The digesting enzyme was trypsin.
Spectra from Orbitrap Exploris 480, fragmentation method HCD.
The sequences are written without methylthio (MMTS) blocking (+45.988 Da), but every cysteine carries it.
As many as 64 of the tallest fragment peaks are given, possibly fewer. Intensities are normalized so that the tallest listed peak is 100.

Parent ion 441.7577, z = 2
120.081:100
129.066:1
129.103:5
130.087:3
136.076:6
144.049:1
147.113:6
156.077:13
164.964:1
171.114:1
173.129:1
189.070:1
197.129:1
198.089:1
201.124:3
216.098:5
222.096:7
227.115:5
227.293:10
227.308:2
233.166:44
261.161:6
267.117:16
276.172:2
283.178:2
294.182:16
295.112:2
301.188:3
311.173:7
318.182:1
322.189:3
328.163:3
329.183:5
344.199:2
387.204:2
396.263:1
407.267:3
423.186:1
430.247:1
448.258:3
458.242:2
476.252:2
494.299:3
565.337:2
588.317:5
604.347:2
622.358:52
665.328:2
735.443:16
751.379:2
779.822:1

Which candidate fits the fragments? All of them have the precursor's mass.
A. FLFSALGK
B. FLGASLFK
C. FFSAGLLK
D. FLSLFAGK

B, peptide FLGASLFK. A count of matched b and y ions gives 4 for A, 10 for B, 2 for C and 4 for D.

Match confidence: firm
Ions assigned:
120.081  immonium F
129.066  int(GA)
129.103  y1-H2O
130.087  y1-NH3
147.113  y1
171.114  int(LG)
173.129  int(SL-CO)
198.089  int(GAS-H2O)
201.124  int(SL)
216.098  int(GAS)
233.166  a2
261.161  b2
276.172  y2-H2O
294.182  y2
318.182  b3
329.183  int(LGAS)
407.267  y3
448.258  a5
458.242  b5-H2O
476.252  b5
494.299  y4
565.337  y5
604.347  y6-H2O
622.358  y6
735.443  y7